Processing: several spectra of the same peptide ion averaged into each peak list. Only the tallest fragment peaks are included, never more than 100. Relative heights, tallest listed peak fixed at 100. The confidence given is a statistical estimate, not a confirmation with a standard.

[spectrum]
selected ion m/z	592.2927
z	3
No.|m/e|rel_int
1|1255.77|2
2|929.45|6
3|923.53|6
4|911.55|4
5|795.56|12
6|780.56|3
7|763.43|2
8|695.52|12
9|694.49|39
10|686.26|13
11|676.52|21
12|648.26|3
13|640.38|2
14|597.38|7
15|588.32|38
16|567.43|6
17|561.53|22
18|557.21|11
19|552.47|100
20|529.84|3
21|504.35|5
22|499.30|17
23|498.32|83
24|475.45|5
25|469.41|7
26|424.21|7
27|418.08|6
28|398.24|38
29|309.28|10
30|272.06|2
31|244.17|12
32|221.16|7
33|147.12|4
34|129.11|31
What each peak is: y(1)-18 or b(2)^2 (129.11) | y(1) (147.12) | y(2) (244.17) | b(6)-98^2 (309.28) | y(4) (398.24) | b(3) (424.21) | y(5) (469.41) | b(4)-17 (504.35) | y(7) (597.38) | b(13)-98^2 (640.38) | y(14)^2 (676.52) | y(8) (694.49) | y(8)+i (695.52) | y(9) (795.56) | y(10) (923.53)
Best candidate: KQS(ph)PPPHQTPGAAPGPK
P(correct): 95%
PTMs: phosphorylation on S3; Monoisotopic mass: 1773.8563 Da; Intensity explained: 39%; Bonds covered: 9 of 16

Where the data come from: The sample was obtained from Zea mays. Peptide fragmentation: HCD. Fragment masses are of low resolution, good to about 0.5 m/z.